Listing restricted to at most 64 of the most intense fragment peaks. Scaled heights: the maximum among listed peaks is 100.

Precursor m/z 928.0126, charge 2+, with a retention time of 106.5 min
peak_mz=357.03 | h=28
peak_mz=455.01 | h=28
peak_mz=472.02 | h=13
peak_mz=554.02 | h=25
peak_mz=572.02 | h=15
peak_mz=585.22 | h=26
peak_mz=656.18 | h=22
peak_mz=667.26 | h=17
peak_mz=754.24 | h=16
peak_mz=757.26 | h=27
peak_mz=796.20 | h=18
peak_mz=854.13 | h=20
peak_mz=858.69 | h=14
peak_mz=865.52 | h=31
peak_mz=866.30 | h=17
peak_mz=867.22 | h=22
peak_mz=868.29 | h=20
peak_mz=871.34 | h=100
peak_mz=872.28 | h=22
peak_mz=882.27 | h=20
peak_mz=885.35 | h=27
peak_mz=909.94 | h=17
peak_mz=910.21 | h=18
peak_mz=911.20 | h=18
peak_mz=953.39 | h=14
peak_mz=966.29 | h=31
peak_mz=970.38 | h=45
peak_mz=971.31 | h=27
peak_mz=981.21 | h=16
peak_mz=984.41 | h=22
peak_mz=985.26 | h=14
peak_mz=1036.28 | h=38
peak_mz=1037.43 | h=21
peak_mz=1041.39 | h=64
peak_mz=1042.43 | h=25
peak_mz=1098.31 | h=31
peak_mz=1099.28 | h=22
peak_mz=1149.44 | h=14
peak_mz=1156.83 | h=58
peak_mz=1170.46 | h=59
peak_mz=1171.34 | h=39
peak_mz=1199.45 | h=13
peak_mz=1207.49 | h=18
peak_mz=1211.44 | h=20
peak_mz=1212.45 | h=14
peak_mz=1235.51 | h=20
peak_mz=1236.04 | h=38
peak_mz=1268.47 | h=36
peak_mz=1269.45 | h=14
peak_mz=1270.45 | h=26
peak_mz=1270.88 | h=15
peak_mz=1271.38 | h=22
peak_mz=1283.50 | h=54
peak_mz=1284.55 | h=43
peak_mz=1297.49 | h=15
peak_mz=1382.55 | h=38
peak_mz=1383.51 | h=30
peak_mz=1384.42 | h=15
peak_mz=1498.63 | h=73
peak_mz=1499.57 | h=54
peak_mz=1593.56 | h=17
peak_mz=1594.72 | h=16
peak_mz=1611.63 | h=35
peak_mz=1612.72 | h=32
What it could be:
- SVSGAAVIEAVNTALDLPK	99%
Molecular formula: C81H139N21O28 | Calculated monoisotopic mass: 1854.0098 Da | Precursor mass error: +0.4 ppm | Intensity explained: 65% | Bond coverage: 12 of 18 | Observed mass: 1854.011 Da | Residues whose order the peaks leave open: S1-A6, P18-K19
Peak identities:
mz,ion
357.03,y3
455.01,b6-18
472.02,y4
554.02,b7-18
572.02,b7
585.22,y5
656.18,y6
667.26,b8-18
757.26,y7
796.20,b9-18
867.22,b10-18
871.34,y8
872.28,y8 iso1
885.35,b10
953.39,y9-17
966.29,b11-18
970.38,y9
971.31,y9 iso1
984.41,b11
985.26,b11 iso1
1041.39,y10
1042.43,y10 iso1
1098.31,b12
1099.28,b12 iso1
1170.46,y11
1171.34,y11 iso1
1199.45,b13
1270.45,b14
1283.50,y12
1284.55,y12 iso1
1382.55,y13
1498.63,b16
1499.57,b16 iso1
1611.63,b17
1612.72,b17 iso1

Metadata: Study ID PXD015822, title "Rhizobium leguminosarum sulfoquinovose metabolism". Species of origin: Rhizobium cf. leguminosarum. Sample conditions: material: whole cell lysate; treatment: sulfoquinovose. Proteolysis: trypsin. The peptide ions were fragmented by CID; the mass spectrometer was LTQ Orbitrap Elite. Fragment m/z values are accurate only to about 0.5.